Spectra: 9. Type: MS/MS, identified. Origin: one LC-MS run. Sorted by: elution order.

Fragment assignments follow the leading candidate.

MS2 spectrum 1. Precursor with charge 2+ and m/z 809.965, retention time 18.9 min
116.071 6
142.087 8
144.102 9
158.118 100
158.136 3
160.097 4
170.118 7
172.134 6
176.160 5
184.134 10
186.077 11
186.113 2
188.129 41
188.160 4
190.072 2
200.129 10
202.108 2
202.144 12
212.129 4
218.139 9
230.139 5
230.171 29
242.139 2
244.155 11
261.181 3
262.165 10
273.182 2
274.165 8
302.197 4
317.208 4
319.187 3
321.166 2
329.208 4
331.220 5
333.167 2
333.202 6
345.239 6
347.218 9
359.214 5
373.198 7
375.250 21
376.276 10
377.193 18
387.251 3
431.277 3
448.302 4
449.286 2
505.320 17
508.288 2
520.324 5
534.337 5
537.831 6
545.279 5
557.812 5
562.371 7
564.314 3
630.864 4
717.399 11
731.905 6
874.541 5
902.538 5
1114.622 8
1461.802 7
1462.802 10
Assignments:
ion	m/z
y1	376.276
y2	505.320
y4	717.399
y5 2+	537.831
y7 2+	630.864
b1	359.214
b3	545.279
b4	902.538
b6	1114.622
b6 2+	557.812
a1	331.220
a4	874.541
tag ion	230.171
Best match: (tmt)-EGEK(tmt)PDEK(tmt)
Conf.: 0.90
Theoretical neutral mass: 1617.9182 Da; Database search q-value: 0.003

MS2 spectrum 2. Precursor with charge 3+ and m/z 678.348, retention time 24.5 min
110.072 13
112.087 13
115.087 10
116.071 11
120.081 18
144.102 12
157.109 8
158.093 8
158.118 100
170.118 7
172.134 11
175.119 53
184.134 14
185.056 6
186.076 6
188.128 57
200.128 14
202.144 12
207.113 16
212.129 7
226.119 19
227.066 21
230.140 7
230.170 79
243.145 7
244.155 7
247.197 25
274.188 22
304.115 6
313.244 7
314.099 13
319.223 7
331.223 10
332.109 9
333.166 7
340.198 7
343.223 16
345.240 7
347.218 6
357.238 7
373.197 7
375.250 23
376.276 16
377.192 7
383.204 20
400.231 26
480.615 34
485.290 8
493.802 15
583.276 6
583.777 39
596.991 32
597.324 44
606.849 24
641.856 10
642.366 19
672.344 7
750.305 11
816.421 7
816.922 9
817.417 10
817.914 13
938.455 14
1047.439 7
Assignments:
ion	m/z
y1	175.119
y3	400.231
y6 2+	493.802
y8 2+	606.849
y9 2+	642.366
y13 3+	596.991
b3	332.109
b6	750.305
b9	1047.439
y1-H2O	157.109
y1-NH3	158.093
y3-NH3	383.204
y6-NH3 2+	485.290
b2-H2O	227.066
b3-H2O	314.099
a3	304.115
p-H2O 3+	672.344
imm. R-NH3	112.087
imm. F	120.081
tag ion	230.170
y13 3+ 13C	597.324
Best match: (ac)-SDSFDRAPEQTK(tmt)PQR
Conf.: 0.90
Theoretical neutral mass: 2032.0177 Da; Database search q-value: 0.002

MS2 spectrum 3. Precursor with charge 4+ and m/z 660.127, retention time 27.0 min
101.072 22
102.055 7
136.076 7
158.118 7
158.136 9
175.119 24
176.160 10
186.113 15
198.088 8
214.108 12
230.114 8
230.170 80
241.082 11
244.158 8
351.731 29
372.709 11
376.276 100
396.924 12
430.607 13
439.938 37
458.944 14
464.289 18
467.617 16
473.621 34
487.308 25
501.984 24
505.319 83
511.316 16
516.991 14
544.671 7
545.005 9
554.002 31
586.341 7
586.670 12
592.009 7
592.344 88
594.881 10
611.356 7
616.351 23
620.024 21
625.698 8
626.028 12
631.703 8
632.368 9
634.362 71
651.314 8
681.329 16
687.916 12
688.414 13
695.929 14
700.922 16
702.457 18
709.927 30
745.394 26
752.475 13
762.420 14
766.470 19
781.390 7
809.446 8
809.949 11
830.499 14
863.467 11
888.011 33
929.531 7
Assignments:
ion	m/z
y1	376.276
y2	505.319
y3	634.362
y4	762.420
y5	863.467
b2	702.457
b2 2+	351.731
b4 2+	594.881
b4 3+	396.924
b5 3+	439.938
b6 2+	709.927
b6 3+	473.621
b7 2+	766.470
b7 3+	511.316
b8 2+	830.499
b8 3+	554.002
b9 2+	888.011
b9 3+	592.344
b10 3+	626.028
y2-H2O	487.308
y2-H2O 2+	244.158
y3-H2O	616.351
y4-NH3	745.394
y4-H2O 2+	372.709
b6-H2O 2+	700.922
b10-H2O 2+	929.531
internal-TQ	230.114
imm. Q	101.072
imm. E	102.055
tag ion	230.170
Best match: (tmt)-K(tmt)DK(tmt)EETIQDTQEEK(tmt)
Conf.: 0.99
Theoretical neutral mass: 2636.4680 Da; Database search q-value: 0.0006

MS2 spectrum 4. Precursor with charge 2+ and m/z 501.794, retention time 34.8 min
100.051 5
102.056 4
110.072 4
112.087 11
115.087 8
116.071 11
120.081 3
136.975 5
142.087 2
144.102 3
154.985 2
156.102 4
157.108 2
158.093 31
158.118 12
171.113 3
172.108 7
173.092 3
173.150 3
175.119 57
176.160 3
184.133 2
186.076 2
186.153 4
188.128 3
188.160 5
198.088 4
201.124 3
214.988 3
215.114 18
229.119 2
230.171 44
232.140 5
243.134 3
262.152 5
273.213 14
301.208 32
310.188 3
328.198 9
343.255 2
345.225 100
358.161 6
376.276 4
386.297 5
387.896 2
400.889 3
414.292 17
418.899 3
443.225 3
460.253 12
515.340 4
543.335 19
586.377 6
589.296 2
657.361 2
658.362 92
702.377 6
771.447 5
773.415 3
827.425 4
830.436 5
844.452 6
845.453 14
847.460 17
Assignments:
ion	m/z
y1	175.119
y2	232.140
y3	345.225
y4	460.253
y5	589.296
y6	702.377
b1	301.208
b2	414.292
b3	543.335
b4	658.362
b5	771.447
y1-H2O	157.108
y1-NH3	158.093
y2-NH3	215.114
y3-NH3	328.198
y4-NH3	443.225
a1	273.213
a2	386.297
a3	515.340
internal-LG	171.113
internal-DL-CO	201.124
internal-DL	229.119
internal-LE	243.134
internal-LED	358.161
imm. E	102.056
imm. R-NH3	112.087
tag ion	230.171
Best match: (tmt)-ALEDLGR
Conf.: 0.99
Theoretical neutral mass: 1001.5708 Da; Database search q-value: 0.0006

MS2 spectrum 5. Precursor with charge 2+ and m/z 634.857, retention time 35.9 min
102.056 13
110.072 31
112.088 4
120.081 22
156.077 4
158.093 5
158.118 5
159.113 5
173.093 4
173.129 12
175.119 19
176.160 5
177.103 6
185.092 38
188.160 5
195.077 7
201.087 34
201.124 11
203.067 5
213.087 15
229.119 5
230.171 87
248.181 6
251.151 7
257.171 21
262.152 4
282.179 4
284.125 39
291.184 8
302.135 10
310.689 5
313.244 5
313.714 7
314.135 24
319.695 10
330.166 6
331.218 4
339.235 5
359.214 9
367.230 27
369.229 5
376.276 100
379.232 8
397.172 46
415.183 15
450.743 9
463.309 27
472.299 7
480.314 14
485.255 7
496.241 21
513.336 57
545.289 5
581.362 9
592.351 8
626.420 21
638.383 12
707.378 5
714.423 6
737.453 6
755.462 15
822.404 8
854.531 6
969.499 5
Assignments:
ion	m/z
y1	376.276
y2	513.336
y3	626.420
y4	755.462
y5	854.531
b2	185.092
b3	314.135
b4	415.183
y4-H2O	737.453
y4-H2O 2+	369.229
b4-H2O	397.172
b5-H2O	496.241
internal-AET-H2O	284.125
internal-AET	302.135
internal-ETV	330.166
imm. E	102.056
imm. H	110.072
tag ion	230.171
Best match: (ac)-AAETVELHK(tmt)
Conf.: 0.99
Theoretical neutral mass: 1267.6975 Da; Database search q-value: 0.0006

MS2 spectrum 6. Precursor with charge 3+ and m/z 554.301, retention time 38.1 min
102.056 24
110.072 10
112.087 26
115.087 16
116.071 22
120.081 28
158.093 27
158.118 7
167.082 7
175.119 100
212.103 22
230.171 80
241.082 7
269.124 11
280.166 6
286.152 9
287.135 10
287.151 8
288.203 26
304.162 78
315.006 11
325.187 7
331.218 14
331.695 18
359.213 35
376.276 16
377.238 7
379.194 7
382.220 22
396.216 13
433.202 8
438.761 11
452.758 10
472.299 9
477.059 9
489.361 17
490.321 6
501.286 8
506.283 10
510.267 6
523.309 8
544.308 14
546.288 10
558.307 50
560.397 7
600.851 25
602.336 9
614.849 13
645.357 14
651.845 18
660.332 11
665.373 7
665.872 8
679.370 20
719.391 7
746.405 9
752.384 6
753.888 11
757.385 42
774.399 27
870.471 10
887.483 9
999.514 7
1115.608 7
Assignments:
ion	m/z
y1	175.119
y2	304.162
y3	433.202
y4	546.288
y5	660.332
y6	757.385
y6 2+	379.194
y7	870.471
y8	999.514
y10 2+	651.845
b1	359.213
b2	506.283
b3 2+	331.695
b4 2+	396.216
b5 2+	452.758
b6 2+	501.286
b7	1115.608
b7 2+	558.307
b8 2+	614.849
b9 2+	679.370
y1-NH3	158.093
y2-H2O	286.152
y2-NH3	287.135
b3-NH3	645.357
b4-NH3	774.399
b5-NH3	887.483
a1	331.218
internal-PN	212.103
internal-LPN	325.187
imm. E	102.056
imm. R-NH3	112.087
imm. F	120.081
tag ion	230.171
Best match: (tmt)-EFRELPNIEER
Conf.: 0.99
Theoretical neutral mass: 1659.8783 Da; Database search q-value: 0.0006

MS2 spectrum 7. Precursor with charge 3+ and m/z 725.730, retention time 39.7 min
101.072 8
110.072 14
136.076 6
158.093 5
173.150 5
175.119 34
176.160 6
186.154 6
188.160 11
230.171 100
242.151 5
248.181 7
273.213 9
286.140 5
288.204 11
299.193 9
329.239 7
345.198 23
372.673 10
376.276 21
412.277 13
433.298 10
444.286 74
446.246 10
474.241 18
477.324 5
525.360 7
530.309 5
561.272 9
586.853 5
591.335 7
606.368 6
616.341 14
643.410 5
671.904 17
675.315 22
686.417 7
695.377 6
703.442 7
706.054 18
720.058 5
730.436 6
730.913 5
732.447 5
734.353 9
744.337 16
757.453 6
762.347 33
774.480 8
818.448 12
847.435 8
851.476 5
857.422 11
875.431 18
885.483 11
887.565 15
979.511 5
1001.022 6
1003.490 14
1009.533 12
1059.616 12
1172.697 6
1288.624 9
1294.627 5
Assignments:
ion	m/z
y1	175.119
y4	703.442
y5	774.480
y6	887.565
y6 2+	444.286
y8	1059.616
y8 2+	530.309
y9	1172.697
y9 2+	586.853
y14 2+	851.476
b1	345.198
b2	474.241
b3	561.272
b4	675.315
b5	762.347
b6	875.431
b7	1003.490
b10	1288.624
y1-NH3	158.093
y4-NH3	686.417
y5-NH3	757.453
b5-H2O	744.337
b6-H2O	857.422
a2	446.246
a5	734.353
a6	847.435
p-NH3 3+	720.058
internal-IQ	242.151
internal-LGD	286.140
imm. Q	101.072
tag ion	230.171
Best match: (tmt)-DESNSIQLGDLAGNK(tmt)R
Conf.: 0.99
Theoretical neutral mass: 2174.1697 Da; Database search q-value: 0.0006

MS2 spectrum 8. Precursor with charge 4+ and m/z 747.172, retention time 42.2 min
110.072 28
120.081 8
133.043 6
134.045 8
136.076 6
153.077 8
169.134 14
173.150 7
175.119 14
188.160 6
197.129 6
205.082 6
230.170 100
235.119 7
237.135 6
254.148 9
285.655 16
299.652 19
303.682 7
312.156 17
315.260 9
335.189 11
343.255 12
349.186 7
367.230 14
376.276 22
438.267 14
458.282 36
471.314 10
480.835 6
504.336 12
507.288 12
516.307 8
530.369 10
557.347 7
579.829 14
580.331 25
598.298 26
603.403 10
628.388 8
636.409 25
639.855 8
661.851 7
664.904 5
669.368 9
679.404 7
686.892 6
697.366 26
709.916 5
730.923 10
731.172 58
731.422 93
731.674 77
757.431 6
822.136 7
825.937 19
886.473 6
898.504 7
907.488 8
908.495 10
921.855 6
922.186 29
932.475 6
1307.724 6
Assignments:
ion	m/z
y1	376.276
y2	504.336
y3	603.403
y4 2+	480.835
y5 2+	530.369
b1	343.255
b2	458.282
b3	557.347
b4	628.388
b5	757.431
b6	886.473
b8 2+	686.892
b10 2+	825.937
a1	315.260
p-CH4SO 4+	731.172
imm. Y	136.076
tag ion	230.170
p-CH4SO 4+ 13C	731.422
p-CH4SO 4+ 13C2	731.674
Best match: (tmt)-IDVAEEEK(tmt)YDM(ox)EVK(tmt)VQK(tmt)
Conf.: 0.99
Theoretical neutral mass: 2984.6552 Da; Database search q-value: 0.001

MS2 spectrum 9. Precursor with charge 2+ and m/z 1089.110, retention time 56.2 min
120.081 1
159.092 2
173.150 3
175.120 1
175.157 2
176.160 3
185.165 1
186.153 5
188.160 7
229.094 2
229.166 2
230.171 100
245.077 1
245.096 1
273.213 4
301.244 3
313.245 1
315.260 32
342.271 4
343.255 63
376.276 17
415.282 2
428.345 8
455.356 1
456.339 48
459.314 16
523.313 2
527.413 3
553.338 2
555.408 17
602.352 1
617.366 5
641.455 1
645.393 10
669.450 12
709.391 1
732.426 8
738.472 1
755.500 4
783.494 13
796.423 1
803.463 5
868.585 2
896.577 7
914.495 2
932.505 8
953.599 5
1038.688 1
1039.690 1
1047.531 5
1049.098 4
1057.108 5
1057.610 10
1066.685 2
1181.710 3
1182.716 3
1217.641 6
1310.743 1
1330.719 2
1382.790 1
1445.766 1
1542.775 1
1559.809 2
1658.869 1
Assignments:
ion	m/z
y1	376.276
y2	523.313
y3	709.391
y4	796.423
b1	343.255
b2	456.339
b3	555.408
b4	669.450
b5	783.494
b6	896.577
b7	953.599
b8	1066.685
b9	1181.710
b10	1310.743
y2-CH4SO	459.314
y3-CH4SO	645.393
y4-CH4SO	732.426
y5-CH4SO	803.463
y6-CH4SO	932.505
y7-CH4SO	1047.531
y9-CH4SO	1217.641
y10-CH4SO	1330.719
a1	315.260
a2	428.345
a3	527.413
a4	641.455
a5	755.500
a6	868.585
a8	1038.688
p-CH4SO 2+	1057.108
internal-NN	229.094
internal-DE	245.077
imm. W	159.092
tag ion	230.171
a8 13C	1039.690
p-CH4SO 2+ 13C	1057.610
b9 13C	1182.716
Best match: (tmt)-IIVNNLGIDEASWM(ox)K(tmt)
Conf.: 0.99
Theoretical neutral mass: 2176.1968 Da; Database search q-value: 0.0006

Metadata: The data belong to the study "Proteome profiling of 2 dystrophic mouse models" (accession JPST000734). The sample analysed here came from Mus musculus. Sample conditions: strain: C57BL/6 background; material: tibialis anterior muscle; health: mixed: healthy and Duchenne muscular dystrophy models; time: 16 weeks of age; multiplexed genotypes: wild type, mdx, mdx52 (3 mice each); fraction: IEF fraction 45. Protein cleavage by trypsin. MS/MS on Q Exactive, fragmentation by HCD.